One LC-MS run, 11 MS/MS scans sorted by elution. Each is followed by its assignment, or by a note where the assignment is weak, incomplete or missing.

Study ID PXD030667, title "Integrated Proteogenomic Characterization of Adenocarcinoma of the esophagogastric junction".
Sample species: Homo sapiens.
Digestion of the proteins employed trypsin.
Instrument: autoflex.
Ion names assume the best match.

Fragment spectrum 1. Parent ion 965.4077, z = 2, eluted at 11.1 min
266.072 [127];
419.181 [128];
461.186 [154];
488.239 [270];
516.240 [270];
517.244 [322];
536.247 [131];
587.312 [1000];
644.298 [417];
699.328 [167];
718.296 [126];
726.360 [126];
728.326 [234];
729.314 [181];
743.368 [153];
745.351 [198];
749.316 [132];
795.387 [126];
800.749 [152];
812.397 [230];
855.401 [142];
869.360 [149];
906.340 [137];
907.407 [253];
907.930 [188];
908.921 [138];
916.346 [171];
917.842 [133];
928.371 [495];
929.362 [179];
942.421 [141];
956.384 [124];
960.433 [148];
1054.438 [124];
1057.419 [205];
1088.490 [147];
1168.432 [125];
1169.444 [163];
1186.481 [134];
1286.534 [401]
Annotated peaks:
  587.312 y_5
  928.371 y_8
  1057.419 y_9
  1286.534 y_11
  516.240 b_5
  644.298 b_6
  745.351 b_7
  743.368 y_7-H3PO4
  1168.432 y_10-NH3
  869.360 y_15-H2O 2+
  728.326 b_7-NH3
  855.401 b_8-H2O
  1169.444 y_10-NH3 isotope
Proposed peptide: SSQNVQTQESSS[+79.9663]PQSQK, likely; else SSQNVQTQESS[+79.9663]SPQSQK, long shot
These differ only in where the modification sits.

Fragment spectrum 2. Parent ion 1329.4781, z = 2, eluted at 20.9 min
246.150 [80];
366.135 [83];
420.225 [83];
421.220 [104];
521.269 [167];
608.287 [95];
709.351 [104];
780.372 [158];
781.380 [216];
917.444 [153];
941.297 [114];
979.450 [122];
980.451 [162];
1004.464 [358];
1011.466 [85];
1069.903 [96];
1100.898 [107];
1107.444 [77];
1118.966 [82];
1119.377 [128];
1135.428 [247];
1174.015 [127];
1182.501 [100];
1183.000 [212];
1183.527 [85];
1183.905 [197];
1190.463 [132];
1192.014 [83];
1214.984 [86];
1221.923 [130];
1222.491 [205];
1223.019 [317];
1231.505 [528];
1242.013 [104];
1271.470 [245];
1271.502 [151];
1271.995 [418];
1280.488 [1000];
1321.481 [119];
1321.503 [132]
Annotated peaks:
  420.225 y_4
  521.269 y_5
  709.351 y_7
  780.372 y_8
  917.444 y_9
  1004.464 y_10
  1183.905 y_21 2+
  781.380 b_7
  1280.488 precursor-H3PO4 2+
Proposed peptide: KYSISSDNS[+79.9663]DT[+79.9663]T[+79.9663]DSHATSTSASR, long shot; else KYSISS[+79.9663]DNS[+79.9663]DT[+79.9663]TDSHATSTSASR, long shot; else KYSIS[+79.9663]SDNS[+79.9663]DT[+79.9663]TDSHATSTSASR, long shot; else KYSISSDNS[+79.9663]DT[+79.9663]TDS[+79.9663]HATSTSASR, long shot
These differ only in where the modification sits.

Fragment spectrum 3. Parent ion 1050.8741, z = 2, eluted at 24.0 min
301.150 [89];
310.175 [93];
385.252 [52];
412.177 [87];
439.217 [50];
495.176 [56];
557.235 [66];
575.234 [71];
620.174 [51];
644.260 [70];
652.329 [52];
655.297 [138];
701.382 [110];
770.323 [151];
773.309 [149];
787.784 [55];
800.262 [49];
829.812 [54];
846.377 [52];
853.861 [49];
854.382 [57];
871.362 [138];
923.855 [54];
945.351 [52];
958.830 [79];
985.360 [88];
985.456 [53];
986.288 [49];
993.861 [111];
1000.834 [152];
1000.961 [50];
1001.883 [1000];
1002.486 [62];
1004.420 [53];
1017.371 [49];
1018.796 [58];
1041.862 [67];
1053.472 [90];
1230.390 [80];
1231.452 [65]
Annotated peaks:
  310.175 y_2
  439.217 y_3
  655.297 y_5
  770.323 y_6
  871.362 y_7
  412.177 b_4
  1230.390 b_10
  557.235 b_5-H2O
  644.260 b_6-H3PO4
  773.309 b_7-H3PO4
  1017.371 b_9-H3PO4
  1001.883 precursor-H3PO4 2+
  1041.862 precursor-H2O 2+
Proposed peptide: PEGQYS[+79.9663]EDEDTDTDEYK, very likely
Modifications: phosphorylation on S6 | Precursor error: -1.5 ppm | Backbone bonds with an ion: 6 of 16

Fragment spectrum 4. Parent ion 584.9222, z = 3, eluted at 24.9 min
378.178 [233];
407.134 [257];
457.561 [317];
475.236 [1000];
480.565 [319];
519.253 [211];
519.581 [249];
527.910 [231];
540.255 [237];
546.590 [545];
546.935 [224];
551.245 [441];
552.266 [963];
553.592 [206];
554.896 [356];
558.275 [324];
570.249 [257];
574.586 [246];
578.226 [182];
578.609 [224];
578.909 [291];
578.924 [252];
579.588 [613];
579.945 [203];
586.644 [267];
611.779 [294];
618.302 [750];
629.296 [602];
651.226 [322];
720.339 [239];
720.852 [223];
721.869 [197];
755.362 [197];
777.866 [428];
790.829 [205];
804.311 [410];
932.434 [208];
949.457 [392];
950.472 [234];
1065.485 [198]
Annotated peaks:
  618.302 y_5
  755.362 y_6
  378.178 y_6 2+
  949.457 y_8
  475.236 y_8 2+
  629.296 y_11 2+
  457.561 y_12 3+
  551.245 y_14 3+
  804.311 b_7
  932.434 y_8-NH3
  720.339 y_13-H3PO4 2+
  519.253 b_10-H3PO4 2+
  552.266 precursor-H3PO4 3+
  578.924 precursor-H2O 3+
Proposed peptide: TNS[+79.9663]IGHNPPHWGAER, toss-up; else T[+79.9663]NSIGHNPPHWGAER, long shot
These differ only in where the modification sits.

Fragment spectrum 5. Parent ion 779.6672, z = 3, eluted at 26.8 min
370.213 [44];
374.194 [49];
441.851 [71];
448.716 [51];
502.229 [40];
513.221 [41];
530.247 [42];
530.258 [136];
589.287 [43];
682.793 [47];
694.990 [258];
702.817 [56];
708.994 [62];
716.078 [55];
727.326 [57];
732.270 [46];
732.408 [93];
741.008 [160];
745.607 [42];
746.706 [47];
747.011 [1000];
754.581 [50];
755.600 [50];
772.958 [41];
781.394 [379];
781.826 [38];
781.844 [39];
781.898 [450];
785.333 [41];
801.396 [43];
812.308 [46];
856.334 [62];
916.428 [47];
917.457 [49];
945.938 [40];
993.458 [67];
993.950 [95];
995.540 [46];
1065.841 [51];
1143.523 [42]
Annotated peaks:
  530.258 y_4
  917.457 y_7
  589.287 y_9 2+
  916.428 y_14 2+
  993.458 y_16 2+
  747.011 precursor-H3PO4 3+
Proposed peptide: SS[+79.9663]PPGPYHQEPYVC[+57.0215]KPEER, toss-up; else S[+79.9663]SPPGPYHQEPYVC[+57.0215]KPEER, long shot
These differ only in where the modification sits.

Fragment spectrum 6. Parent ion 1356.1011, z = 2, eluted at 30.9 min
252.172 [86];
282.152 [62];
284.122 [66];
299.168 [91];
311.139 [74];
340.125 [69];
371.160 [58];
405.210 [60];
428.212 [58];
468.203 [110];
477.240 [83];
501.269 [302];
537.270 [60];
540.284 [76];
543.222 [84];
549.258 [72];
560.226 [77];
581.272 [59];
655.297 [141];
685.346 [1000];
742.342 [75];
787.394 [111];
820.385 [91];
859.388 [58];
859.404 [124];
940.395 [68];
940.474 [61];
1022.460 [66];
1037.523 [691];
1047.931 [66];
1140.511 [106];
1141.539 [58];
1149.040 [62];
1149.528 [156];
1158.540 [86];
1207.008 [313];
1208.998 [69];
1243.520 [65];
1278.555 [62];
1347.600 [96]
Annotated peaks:
  501.269 y_5
  685.346 y_7
  940.474 y_10
  1037.523 y_11
  1207.008 y_26 2+
  299.168 b_3
  540.284 b_6
  1141.539 b_13-H2O
  1347.600 precursor-NH3 2+
  284.122 int(PAD)
Proposed peptide: QAVPSGSSGSLSTSSSSS[+79.9663]PPGTPSPADAK, long shot; else QAVPSGSSGSLSTSSS[+79.9663]SSPPGTPSPADAK, long shot
These differ only in where the modification sits.

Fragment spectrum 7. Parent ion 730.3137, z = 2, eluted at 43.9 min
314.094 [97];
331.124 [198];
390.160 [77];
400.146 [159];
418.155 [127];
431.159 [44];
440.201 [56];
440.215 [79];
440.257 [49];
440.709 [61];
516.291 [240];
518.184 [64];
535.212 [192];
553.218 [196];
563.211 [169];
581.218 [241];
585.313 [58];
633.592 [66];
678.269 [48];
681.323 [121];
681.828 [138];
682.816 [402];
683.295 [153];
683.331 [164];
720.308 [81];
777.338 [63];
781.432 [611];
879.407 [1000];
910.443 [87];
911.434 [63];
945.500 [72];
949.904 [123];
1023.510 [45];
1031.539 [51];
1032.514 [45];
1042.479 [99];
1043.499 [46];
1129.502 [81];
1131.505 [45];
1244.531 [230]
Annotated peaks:
  516.291 y_4
  683.295 y_5
  879.407 y_7
  1042.479 y_8
  1129.502 y_9
  1244.531 y_10
  331.124 b_3
  418.155 b_4
  581.218 b_5
  678.269 b_6
  777.338 b_7
  585.313 y_5-H3PO4
  781.432 y_7-H3PO4
  314.094 b_3-NH3
  400.146 b_4-H2O
  563.211 b_5-H2O
  390.160 a_4
  681.323 precursor-H3PO4 2+
  681.828 precursor-H3PO4 2+ isotope
Proposed peptide: SQDSYPVS[+79.9663]PRPF, near certain
Modifications: phosphorylation on S8 | Precursor error: -3.6 ppm | Backbone bonds with an ion: 7 of 11

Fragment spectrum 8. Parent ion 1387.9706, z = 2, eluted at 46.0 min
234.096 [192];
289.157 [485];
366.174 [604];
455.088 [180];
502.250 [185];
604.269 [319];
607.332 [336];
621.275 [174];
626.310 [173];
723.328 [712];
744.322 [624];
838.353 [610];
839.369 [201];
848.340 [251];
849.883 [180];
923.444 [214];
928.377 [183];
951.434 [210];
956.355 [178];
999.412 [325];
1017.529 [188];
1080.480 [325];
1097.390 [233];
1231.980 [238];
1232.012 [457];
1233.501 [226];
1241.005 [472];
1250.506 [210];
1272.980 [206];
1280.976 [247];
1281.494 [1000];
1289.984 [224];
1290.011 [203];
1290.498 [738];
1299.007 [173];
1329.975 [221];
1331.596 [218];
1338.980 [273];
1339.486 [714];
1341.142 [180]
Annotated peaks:
  289.157 y_3
  604.269 y_6
  366.174 b_3
  723.328 b_6
  838.353 b_7
  951.434 b_8
  1080.480 b_9
  744.322 y_8-H3PO4
  1097.390 y_11-H3PO4
  923.444 a_8
  1338.980 precursor-H3PO4 2+
  1339.486 precursor-H3PO4 2+ isotope
Proposed peptide: IHDLEDDLEMSS[+79.9663]DAS[+79.9663]DAS[+79.9663]GEEGGR, toss-up; else IHDLEDDLEMS[+79.9663]SDAS[+79.9663]DAS[+79.9663]GEEGGR, long shot
These differ only in where the modification sits.

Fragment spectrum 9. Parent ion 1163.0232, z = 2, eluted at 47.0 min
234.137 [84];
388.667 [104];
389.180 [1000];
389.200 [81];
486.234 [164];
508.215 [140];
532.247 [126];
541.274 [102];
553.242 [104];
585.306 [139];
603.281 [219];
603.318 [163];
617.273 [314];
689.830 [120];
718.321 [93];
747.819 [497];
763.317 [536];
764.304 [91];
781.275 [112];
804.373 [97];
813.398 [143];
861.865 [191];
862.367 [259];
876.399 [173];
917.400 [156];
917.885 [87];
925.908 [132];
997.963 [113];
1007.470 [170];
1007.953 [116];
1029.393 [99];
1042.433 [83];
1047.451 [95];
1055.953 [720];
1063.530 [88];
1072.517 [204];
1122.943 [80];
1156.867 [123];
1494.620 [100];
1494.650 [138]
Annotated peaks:
  532.247 y_5
  603.281 y_6
  763.317 y_7
  876.399 y_8
  1072.517 y_10
  1494.650 y_14
  747.819 y_14 2+
  861.865 y_16 2+
  925.908 y_17 2+
  1055.953 y_19 2+
  603.318 b_5
  917.400 y_17-NH3 2+
  1047.451 y_19-NH3 2+
  1063.530 y_20-H3PO4 2+
  585.306 b_5-H2O
  813.398 b_7-H2O
  389.180 int(PYQ)
  486.234 int(PYQP)
  617.273 int(PYQPM)
  862.367 y_16 2+ isotope
Proposed peptide: TIPYQPMPASS[+79.9663]PVIC[+57.0215]AGGQDR, very likely; else TIPYQPMPAS[+79.9663]SPVIC[+57.0215]AGGQDR, long shot
These differ only in where the modification sits.
Modifications: phosphorylation on S11 and carbamidomethylation on C15 | Precursor error: -0.5 ppm | Backbone bonds with an ion: 9 of 20

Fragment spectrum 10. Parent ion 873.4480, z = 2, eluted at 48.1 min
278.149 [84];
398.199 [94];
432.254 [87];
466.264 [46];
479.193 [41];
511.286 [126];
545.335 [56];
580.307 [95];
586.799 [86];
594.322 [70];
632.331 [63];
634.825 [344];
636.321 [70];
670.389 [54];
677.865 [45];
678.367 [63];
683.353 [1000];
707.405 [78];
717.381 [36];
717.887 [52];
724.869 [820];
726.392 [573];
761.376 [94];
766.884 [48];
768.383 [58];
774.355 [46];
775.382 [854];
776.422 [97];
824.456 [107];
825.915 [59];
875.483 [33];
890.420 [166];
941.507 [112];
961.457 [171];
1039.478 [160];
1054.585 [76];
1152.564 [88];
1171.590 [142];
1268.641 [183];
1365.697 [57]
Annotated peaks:
  432.254 y_4
  545.335 y_5
  1039.478 y_9
  1152.564 y_10
  775.382 y_14 2+
  466.264 b_5
  594.322 b_6
  707.405 b_7
  941.507 y_9-H3PO4
  1054.585 y_10-H3PO4
  677.865 y_13-H3PO4 2+
  726.392 y_14-H3PO4 2+
  776.422 b_8-H3PO4
  824.456 precursor-H3PO4 2+
  398.199 int(PTAQ)
  511.286 int(PTAQL)
  678.367 y_13-H3PO4 2+ isotope
Proposed peptide: PVPTAQLS[+79.9663]PTEISAVR, very likely; else PVPTAQLSPT[+79.9663]EISAVR, long shot
These differ only in where the modification sits.
Modifications: phosphorylation on S8 | Precursor error: +3.1 ppm | Backbone bonds with an ion: 6 of 15

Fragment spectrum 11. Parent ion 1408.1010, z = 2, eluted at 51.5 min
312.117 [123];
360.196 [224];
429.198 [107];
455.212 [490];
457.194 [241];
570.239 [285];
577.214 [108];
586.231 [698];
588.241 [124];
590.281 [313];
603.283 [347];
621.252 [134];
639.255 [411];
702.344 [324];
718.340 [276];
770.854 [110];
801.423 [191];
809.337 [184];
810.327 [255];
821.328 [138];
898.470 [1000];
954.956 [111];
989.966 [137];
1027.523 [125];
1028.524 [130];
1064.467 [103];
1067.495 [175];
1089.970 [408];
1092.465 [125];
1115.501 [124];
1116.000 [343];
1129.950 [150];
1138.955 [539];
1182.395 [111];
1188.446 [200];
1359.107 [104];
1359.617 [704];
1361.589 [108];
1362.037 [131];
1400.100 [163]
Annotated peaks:
  360.196 y_3
  603.283 y_5
  702.344 y_6
  801.423 y_7
  898.470 y_8
  1027.523 y_9
  954.956 y_17 2+
  1115.501 y_20 2+
  457.194 b_4
  586.231 b_5
  809.337 b_8-H3PO4
  1092.465 b_10-H3PO4
  429.198 a_4
  1359.107 precursor-H3PO4 2+
  455.212 int(PDEL)
  1028.524 y_9 isotope
Proposed peptide: PTEEEPGS[+79.9663]PWSGPDELEPVVQDGQR, very likely
Modifications: phosphorylation on S8 | Precursor error: -5.2 ppm | Backbone bonds with an ion: 9 of 24